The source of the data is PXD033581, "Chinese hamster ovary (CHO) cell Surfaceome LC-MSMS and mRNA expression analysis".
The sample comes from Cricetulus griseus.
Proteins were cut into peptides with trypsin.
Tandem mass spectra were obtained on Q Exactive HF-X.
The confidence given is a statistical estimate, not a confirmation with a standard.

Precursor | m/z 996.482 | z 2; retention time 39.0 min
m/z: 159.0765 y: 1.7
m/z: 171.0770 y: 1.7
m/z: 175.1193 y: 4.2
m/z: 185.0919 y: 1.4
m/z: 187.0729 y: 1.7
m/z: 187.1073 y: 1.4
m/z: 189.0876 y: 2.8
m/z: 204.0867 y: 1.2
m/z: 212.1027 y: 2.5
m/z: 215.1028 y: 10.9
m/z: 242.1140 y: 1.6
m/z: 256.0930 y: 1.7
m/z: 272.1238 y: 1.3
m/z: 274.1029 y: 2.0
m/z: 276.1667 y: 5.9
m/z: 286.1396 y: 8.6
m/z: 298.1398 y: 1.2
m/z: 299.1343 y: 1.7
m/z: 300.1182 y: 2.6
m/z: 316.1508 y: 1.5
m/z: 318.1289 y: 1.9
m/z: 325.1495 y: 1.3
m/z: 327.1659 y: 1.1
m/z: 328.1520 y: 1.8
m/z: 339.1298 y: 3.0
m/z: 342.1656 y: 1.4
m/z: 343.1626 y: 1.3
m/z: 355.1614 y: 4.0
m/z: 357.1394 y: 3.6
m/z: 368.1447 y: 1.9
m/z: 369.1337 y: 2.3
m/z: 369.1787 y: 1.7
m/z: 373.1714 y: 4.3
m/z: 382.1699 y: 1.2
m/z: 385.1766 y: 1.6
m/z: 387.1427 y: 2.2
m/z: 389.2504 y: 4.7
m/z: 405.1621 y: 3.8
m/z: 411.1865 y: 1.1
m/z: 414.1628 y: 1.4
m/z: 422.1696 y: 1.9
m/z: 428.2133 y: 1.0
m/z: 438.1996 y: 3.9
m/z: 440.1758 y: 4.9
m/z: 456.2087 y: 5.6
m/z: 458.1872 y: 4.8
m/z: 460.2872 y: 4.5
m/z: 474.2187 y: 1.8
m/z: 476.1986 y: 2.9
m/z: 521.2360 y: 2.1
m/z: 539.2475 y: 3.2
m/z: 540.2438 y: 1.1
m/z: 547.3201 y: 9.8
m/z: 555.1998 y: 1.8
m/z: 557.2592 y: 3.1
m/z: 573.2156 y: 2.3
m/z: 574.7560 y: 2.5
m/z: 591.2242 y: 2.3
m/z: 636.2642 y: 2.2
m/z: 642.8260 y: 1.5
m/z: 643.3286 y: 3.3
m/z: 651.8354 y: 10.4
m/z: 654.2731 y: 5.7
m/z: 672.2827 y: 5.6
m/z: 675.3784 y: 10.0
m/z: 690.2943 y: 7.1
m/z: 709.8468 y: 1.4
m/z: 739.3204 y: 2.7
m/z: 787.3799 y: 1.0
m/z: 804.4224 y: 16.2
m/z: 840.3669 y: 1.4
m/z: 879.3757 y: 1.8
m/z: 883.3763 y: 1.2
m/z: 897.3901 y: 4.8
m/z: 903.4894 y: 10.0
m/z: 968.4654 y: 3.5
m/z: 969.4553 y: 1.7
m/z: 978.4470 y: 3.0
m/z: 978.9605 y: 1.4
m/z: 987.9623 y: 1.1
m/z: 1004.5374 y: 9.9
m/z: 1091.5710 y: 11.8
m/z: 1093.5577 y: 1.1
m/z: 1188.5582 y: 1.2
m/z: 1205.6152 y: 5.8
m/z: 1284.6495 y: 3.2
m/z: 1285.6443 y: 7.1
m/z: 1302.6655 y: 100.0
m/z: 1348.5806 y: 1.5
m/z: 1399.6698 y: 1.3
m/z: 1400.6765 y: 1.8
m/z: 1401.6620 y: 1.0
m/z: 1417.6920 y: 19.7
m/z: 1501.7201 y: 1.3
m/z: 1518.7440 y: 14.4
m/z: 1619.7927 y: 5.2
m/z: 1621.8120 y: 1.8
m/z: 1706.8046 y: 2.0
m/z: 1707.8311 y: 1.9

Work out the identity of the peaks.
- 175.1193: y1
- 276.1667: y2
- 389.2504: y3
- 460.2872: y4
- 547.3201: y5
- 675.3784: y6
- 804.4224: y7
- 903.4894: y8
- 1004.5374: y9
- 1091.5710: y10
- 1205.6152: y11
- 1302.6655: y12
- 651.8354: y12++
- 1417.6920: y13
- 1518.7440: y14
- 1619.7927: y15
- 1706.8046: y16
- 215.1028: b2
- 286.1396: b3
- 373.1714: b4
- 474.2187: b5
- 690.2943: b7
- 1284.6495: y12-H2O
- 1285.6443: y12-NH3
- 642.8260: y12-H2O++
- 643.3286: y12-NH3++
- 1399.6698: y13-H2O
- 1400.6765: y13-NH3
- 1501.7201: y14-NH3
- 355.1614: b4-H2O
- 456.2087: b5-H2O
- 557.2592: b6-H2O
- 672.2827: b7-H2O
- 883.3763: b9-H2O
- 187.1073: a2
- 987.9623: precursor-NH3++
- 159.0765: int(AS)
- 171.0770: int(ST-H2O)
- 187.0729: int(N(+0.98)A)
- 189.0876: int(ST)
- 212.1027: int(PN)
- 256.0930: int(N(+0.98)AS-H2O)
- 274.1029: int(N(+0.98)AS)
- 299.1343: int(PNS)
- 300.1182: int(TTD-H2O)
- 318.1289: int(TTD)
- 405.1621: int(STTD)
- 414.1628: int(DPNS)

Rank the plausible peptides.
VN(+0.98)ASTTDPNSTVEQSALTR 0.98